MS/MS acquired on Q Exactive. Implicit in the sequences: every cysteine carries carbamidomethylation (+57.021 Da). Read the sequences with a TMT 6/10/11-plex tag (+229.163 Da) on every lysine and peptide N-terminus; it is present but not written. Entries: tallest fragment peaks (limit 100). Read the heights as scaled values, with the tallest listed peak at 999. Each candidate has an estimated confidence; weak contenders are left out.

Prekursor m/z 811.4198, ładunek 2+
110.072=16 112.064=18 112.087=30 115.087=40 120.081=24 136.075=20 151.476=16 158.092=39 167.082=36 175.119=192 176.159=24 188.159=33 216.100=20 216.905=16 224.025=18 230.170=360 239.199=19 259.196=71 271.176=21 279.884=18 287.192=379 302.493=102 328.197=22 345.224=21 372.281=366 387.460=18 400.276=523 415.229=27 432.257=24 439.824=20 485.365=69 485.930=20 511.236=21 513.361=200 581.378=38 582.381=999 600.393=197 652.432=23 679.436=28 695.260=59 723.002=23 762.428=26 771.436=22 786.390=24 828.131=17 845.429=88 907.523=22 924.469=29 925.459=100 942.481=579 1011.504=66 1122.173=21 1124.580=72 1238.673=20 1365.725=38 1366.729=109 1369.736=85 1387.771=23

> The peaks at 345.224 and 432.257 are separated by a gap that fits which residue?
They sit 87.033 apart, and that matches serine (S) (residue mass 87.032).

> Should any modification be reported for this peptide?
Yes. Reportable: phosphorylation on S4.

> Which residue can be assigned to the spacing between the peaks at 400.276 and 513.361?
The match is leucine or isoleucine (L/I): gap 113.085, residue mass 113.084.

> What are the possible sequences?
GLLS(+79.97)PPMGQSGLR, 0.99

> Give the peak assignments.
175.119 y1+
345.224 y3+
432.257 y4+
845.429 y8+
942.481 y9+
287.192 b1+
400.276 b2+
513.361 b3+
158.092 y1-NH3+
271.176 y2-NH3+
328.197 y3-NH3+
415.229 y4-NH3+
924.469 y9-H2O+
925.459 y9-NH3+
1011.504 y10-H3PO4+
1124.580 y11-H3PO4+
582.381 b4-H3PO4+
679.436 b5-H3PO4+
907.523 b7-H3PO4+
259.196 a1+
372.281 a2+
485.365 a3+
762.428 precursor-H3PO4++
216.100 int QS
511.236 int PPMGQ
112.087 immonium R-NH3
230.170 cleaved tag

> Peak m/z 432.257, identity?
m/z 432.257 is identified as y4+, representing the last 4 residues (SGLR), charge 1+.

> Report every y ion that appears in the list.
y1, y3, y4, y8 and y9.